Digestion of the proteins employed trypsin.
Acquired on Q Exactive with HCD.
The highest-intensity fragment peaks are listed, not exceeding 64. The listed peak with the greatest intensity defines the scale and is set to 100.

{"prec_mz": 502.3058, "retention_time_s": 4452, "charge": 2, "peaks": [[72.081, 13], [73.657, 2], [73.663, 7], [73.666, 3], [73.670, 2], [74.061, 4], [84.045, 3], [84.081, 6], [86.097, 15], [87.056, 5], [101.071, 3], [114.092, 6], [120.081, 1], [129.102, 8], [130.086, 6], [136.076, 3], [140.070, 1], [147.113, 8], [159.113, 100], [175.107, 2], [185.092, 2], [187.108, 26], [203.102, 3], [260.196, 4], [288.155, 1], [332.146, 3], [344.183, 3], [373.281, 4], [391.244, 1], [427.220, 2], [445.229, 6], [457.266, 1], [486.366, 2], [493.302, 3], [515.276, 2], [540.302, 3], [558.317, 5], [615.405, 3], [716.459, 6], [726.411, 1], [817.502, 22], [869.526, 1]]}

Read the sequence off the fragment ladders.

For precursor m/z 502.3058 and charge 2+: neutral mass 1002.597 Da.

In the y series, reading runs from the C-terminus and begins at water plus a proton (19.018):
y1 147.113: +128.095 = K
y2 260.196: +113.083 = L/I
y3 373.281: +113.085 = L/I
y4 486.366: +113.085 = L/I
y5 615.405: +129.039 = E
y6 716.459: +101.054 = T
y7 817.502: +101.043 = T
The last y ion falls 186.10 short of MH+, which corresponds to a gap that fits S + V (order open)

b series, reading in from the N-terminus, initial value a proton (1.007):
b2 187.108: +186.101 = a gap that fits S + V (order open)
b3 288.155: +101.047 = T

These singly charged ions give only part of the sequence: <186.101>TTELLLK. L is written for L/I.

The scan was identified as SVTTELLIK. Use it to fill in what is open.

Gap 186.101 -> SV (186.100)
The whole peptide comes to 1002.596 Da, against 1002.597 measured.

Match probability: 99%
Annotation: 72.081: imm V, 74.061: imm T, 84.045: imm E-H2O, 84.081: imm K-NH3, 86.097: imm L/I, 129.102: y1-H2O, 130.086: y1-NH3, 147.113: y1, 159.113: a2, 175.107: internal TT-CO, 185.092: internal TT-H2O, 187.108: b2, 203.102: internal TT, 260.196: y2, 288.155: b3, 332.146: internal TTE, 344.183: internal TEL, 373.281: y3, 445.229: internal TTEL, 457.266: internal TELL, 486.366: y4, 493.302: prec-H2O++, 615.405: y5, 716.459: y6, 817.502: y7